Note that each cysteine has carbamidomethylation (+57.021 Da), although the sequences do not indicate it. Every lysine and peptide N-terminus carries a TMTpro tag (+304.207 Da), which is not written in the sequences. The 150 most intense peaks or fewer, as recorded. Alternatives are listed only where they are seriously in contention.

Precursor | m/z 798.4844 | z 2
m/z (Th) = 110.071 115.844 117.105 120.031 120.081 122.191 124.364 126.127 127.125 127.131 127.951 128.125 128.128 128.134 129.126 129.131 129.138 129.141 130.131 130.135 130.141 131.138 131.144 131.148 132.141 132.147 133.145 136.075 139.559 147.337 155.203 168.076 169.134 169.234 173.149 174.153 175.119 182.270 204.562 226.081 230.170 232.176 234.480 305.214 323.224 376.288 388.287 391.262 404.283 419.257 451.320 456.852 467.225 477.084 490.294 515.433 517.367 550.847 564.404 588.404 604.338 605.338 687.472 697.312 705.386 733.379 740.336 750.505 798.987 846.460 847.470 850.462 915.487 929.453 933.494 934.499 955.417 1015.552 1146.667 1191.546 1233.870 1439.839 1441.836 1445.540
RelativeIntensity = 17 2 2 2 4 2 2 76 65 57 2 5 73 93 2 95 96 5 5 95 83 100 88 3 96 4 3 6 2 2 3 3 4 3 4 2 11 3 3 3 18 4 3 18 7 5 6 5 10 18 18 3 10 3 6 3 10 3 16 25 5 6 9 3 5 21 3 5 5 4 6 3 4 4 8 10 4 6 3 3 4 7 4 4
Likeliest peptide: NANELSVLK (0.99)
Formula: C58[13C]14H124N14[15N]4O21
Calculated monoisotopic mass: 1594.9540 Da
Error: +0.2 ppm
Intensity explained: 81%
Cleavages seen: 8 of 8
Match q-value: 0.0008
Protein match: Epidermal growth factor receptor kinase substrate 8-like protein 2 (Eps8l2, Q99K30)
Taxon: Mus musculus
Precursor neutral mass: 1594.954 Da
Stretches of unproven order: none
Peak annotations: 451.320: y1 | 564.404: y2 | 750.505: y4 | 419.257: b1 | 490.294: b2 | 604.338: b3 | 733.379: b4 | 846.460: b5 | 933.494: b6 | 915.487: b6-18 | 391.262: a1 | 705.386: a4 | 305.214: tag ion | 126.127: tag reporter | 127.125: tag reporter | 127.131: tag reporter | 128.125: tag reporter | 128.128: tag reporter | 128.134: tag reporter | 129.126: tag reporter | 129.131: tag reporter | 129.138: tag reporter | 129.141: tag reporter | 130.131: tag reporter | 130.135: tag reporter | 130.141: tag reporter | 131.138: tag reporter | 131.144: tag reporter | 131.148: tag reporter | 132.141: tag reporter | 132.147: tag reporter | 133.145: tag reporter

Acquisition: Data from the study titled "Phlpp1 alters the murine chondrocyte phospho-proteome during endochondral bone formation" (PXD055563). The biological source of the sample is Mus musculus. The sample: material: chondrocytes; extract: total protein (unenriched); fraction: 07. Protein digestion was performed with trypsin. The instrument used was Orbitrap Fusion Lumos.